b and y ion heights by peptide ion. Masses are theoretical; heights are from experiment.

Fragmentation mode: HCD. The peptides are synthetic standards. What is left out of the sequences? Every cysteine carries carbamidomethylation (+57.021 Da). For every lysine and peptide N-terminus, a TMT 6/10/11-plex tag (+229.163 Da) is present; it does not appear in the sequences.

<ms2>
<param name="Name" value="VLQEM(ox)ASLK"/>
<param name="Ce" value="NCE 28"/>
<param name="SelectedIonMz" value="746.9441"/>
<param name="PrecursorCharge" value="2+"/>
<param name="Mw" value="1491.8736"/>
<masses>329.2386 376.2757 442.3227 489.3598 570.3813 576.3918 582.8284 647.4290 699.4238 794.4644 846.4592 917.4964 923.5070 1004.5284 1051.5656 1117.6124 1164.6495</masses>
<heights>100 59 57 20 38 27 5 26 43 14 6 6 14 5 15 6 21</heights>
<ion>"b1" "y1" "b2" "y2" "b3" "y3" "y8^2" "y4" "b4" "y5" "b5" "b6" "y6" "b7" "y7" "b8" "y8"</ion>
</ms2>

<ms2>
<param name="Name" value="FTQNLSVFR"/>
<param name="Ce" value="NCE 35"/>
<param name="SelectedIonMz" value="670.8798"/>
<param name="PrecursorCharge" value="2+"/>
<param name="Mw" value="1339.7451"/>
<masses>175.1190 322.1874 377.2386 421.2558 478.2863 508.2878 606.3448 621.3719 720.3878 735.4148 833.4719 863.4734 920.5039 964.5211 1019.5723 1166.6407</masses>
<heights>100 15 52 8 24 14 30 11 59 15 24 14 42 40 21 13</heights>
<ion>"y1" "y2" "b1" "y3" "b2" "y4" "b3" "y5" "b4" "y6" "b5" "y7" "b6" "y8" "b7" "b8"</ion>
</ms2>

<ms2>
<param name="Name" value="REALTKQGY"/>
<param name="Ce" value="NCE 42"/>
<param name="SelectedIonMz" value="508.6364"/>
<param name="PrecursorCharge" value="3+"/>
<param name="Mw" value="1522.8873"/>
<masses>182.0812 193.6393 239.1026 258.1606 293.6791 386.2713 400.7450 515.3139 579.3740 586.3510 699.4351 724.4191 800.4828 825.4668 1138.6306</masses>
<heights>100 13 15 21 23 18 12 19 17 13 10 24 33 22 10</heights>
<ion>"y1" "b1^2" "y2" "b2^2" "b3^2" "b1" "b5^2" "b2" "b6^2" "b3" "b4" "y4" "b5" "y5" "y8"</ion>
</ms2>

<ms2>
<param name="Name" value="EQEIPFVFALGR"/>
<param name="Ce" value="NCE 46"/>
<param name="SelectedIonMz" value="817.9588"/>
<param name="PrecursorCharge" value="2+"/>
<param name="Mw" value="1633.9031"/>
<masses>175.1190 232.1404 345.2245 359.2128 416.2616 487.2714 563.3300 616.3140 662.3984 729.3980 809.4669 826.4508 906.5196 973.5192 1019.6036 1072.5876 1148.6462 1276.7048</masses>
<heights>29 10 4 42 8 41 9 100 6 59 4 6 21 19 8 5 2 3</heights>
<ion>"y1" "y2" "y3" "b1" "y4" "b2" "y5" "b3" "y6" "b4" "y7" "b5" "y8" "b6" "y9" "b7" "y10" "y11"</ion>
</ms2>

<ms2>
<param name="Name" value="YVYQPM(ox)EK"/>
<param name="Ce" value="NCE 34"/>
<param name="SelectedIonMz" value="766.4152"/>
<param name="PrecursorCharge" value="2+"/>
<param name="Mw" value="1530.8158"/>
<masses>375.2069 376.2757 393.2336 492.3019 505.3183 652.3537 655.3653 749.4065 783.4238 877.4651 1040.5284 1139.5968 1156.5546</masses>
<heights>6 43 100 80 16 2 44 36 64 3 7 4 1</heights>
<ion>"y4^2" "y1" "b1" "b2" "y2" "y3" "b3" "y4" "b4" "y5" "y6" "y7" "b7"</ion>
</ms2>